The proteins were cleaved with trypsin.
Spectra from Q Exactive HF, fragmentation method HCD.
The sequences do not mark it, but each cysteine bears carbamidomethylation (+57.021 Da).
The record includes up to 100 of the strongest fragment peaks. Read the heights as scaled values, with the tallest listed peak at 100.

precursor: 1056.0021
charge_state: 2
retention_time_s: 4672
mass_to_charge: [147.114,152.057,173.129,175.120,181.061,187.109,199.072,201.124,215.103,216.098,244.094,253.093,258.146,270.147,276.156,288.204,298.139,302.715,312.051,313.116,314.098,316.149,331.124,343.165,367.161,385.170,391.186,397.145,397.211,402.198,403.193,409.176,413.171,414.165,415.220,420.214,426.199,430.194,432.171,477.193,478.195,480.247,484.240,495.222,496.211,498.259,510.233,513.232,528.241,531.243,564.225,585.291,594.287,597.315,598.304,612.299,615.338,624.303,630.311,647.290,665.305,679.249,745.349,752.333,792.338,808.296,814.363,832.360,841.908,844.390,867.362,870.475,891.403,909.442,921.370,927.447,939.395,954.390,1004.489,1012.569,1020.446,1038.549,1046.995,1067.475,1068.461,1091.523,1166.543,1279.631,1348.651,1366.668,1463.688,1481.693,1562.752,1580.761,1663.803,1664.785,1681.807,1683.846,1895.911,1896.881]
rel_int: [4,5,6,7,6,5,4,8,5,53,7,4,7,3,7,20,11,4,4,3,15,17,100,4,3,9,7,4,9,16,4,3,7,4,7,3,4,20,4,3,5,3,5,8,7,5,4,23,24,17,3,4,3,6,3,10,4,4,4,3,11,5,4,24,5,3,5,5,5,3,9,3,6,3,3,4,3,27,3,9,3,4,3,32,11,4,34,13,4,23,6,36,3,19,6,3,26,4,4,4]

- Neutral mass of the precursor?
  The neutral mass is 2109.990 Da, from (m/z − 1.00728) × 2.

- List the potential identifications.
  1. SQDVTVDSIVLSDSHHDEK - 99%

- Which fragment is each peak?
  [(147.11, "y1"), (173.13, "int. VT-CO"), (187.11, "int. DV-CO"), (199.07, "b2-NH3"), (201.12, "int. VT"), (215.10, "int. DV"), (216.10, "b2"), (244.09, "int. QD"), (253.09, "int. HD"), (258.15, "y2-H2O"), (276.16, "y2"), (298.14, "int. DVT-H2O"), (313.12, "b3-H2O"), (314.10, "b3-NH3"), (316.15, "int. DVT"), (331.12, "b3"), (343.17, "int. QDV"), (391.19, "y3"), (402.20, "a4"), (413.17, "b4-NH3"), (415.22, "int. DVTV"), (430.19, "b4"), (510.23, "y4-H2O"), (513.23, "b5-H2O"), (528.24, "y4"), (531.24, "b5"), (612.30, "b6-H2O"), (630.31, "b6"), (647.29, "y5-H2O"), (665.31, "y5"), (745.35, "b7"), (752.33, "y6"), (814.36, "b8-H2O"), (832.36, "b8"), (867.36, "y7"), (927.45, "b9-H2O"), (954.39, "y8"), (1047.00, "parent-H2O^2+"), (1067.48, "y9"), (1166.54, "y10"), (1279.63, "y11"), (1348.65, "y12-H2O"), (1366.67, "y12"), (1463.69, "y13-H2O"), (1481.69, "y13"), (1562.75, "y14-H2O"), (1580.76, "y14"), (1663.80, "y15-H2O"), (1664.79, "y15-NH3"), (1681.81, "y15"), (1895.91, "y17")]

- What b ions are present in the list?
  b2, b3, b4, b5, b6, b7 and b8.

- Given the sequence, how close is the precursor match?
  The mass error is +3.9 ppm, as the calculated m/z is 1055.9980.